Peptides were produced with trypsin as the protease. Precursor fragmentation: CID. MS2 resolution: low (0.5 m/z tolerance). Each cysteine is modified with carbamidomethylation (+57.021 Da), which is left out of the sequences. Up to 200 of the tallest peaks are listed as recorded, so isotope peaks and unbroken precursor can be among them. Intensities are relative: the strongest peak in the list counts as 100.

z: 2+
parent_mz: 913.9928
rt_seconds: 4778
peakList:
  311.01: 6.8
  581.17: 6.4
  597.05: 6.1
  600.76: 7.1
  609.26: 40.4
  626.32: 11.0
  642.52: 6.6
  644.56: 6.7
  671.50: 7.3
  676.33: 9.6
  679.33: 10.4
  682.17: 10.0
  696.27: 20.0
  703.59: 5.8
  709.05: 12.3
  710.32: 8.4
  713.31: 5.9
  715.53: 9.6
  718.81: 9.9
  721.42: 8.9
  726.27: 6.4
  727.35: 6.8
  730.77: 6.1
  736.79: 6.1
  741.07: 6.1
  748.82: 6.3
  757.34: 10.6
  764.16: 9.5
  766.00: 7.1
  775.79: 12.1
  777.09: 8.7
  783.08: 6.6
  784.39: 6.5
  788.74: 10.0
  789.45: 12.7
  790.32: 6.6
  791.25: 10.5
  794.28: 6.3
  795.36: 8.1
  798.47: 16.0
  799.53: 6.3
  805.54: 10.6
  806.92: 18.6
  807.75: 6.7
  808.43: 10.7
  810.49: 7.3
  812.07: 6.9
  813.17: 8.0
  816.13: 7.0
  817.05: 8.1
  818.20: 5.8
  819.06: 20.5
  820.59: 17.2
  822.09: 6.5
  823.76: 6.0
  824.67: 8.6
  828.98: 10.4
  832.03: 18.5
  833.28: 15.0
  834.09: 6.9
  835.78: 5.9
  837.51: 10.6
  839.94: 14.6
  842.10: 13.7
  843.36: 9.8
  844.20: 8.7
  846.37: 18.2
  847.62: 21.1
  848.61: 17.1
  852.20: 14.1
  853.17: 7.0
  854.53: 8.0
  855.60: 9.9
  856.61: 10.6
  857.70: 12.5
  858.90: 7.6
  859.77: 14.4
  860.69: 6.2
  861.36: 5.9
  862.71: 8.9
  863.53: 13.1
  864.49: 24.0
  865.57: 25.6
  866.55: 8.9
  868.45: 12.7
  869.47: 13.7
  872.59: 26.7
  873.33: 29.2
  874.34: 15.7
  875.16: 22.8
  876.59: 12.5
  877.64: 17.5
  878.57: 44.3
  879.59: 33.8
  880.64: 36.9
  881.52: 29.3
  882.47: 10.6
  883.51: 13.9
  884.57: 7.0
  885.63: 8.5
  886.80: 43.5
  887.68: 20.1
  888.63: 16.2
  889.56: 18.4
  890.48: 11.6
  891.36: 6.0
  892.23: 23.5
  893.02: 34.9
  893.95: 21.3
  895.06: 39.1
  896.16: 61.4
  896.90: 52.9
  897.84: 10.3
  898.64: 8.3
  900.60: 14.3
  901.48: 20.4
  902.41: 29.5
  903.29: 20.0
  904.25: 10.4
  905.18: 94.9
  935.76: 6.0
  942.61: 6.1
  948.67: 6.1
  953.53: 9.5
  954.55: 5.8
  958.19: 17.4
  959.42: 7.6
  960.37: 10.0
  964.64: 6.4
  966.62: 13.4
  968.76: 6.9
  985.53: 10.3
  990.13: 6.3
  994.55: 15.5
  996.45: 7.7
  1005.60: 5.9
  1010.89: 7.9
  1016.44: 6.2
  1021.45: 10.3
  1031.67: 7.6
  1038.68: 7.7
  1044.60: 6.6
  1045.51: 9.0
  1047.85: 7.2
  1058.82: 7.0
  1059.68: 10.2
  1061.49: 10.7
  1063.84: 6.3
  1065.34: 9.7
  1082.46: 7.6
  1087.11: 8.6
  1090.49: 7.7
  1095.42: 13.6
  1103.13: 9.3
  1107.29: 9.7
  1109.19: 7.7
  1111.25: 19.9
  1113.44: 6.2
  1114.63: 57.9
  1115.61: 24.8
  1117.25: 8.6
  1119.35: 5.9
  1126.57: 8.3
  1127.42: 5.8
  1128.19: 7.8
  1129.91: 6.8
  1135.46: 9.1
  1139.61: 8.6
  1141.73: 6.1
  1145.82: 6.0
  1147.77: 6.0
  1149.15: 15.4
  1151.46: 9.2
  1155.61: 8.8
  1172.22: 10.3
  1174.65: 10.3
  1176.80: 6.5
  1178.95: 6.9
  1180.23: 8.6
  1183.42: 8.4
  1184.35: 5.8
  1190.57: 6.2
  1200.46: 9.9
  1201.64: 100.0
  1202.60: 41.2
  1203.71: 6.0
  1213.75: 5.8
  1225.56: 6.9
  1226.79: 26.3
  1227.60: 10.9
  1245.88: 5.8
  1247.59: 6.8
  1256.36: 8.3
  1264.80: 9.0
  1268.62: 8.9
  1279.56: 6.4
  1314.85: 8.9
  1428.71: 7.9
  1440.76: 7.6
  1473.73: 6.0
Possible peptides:
1. QQAANISPEVIQM(+15.99)LLR, very likely, 90%
Share of listed intensity explained: 18%
Backbone bonds with an ion: 8 of 15
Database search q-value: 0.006
Residues the ladder does not order: Q1-A4, E9-V10, M13-R16
Peaks accounted for: y5 676.33, y6 789.45, y9 1114.63, y10 1201.64, y11 1314.85, y12 1428.71, b6 626.32, b7 713.31, b8 810.49, b11 1151.46, b12 1279.56, b3-NH3 311.01, b6-NH3 609.26, b7-NH3 696.27, b10-NH3 1021.45, p-H2O 2+ 905.18, y6 iso1 790.32, y9 iso1 1115.61, y10 iso1 1202.60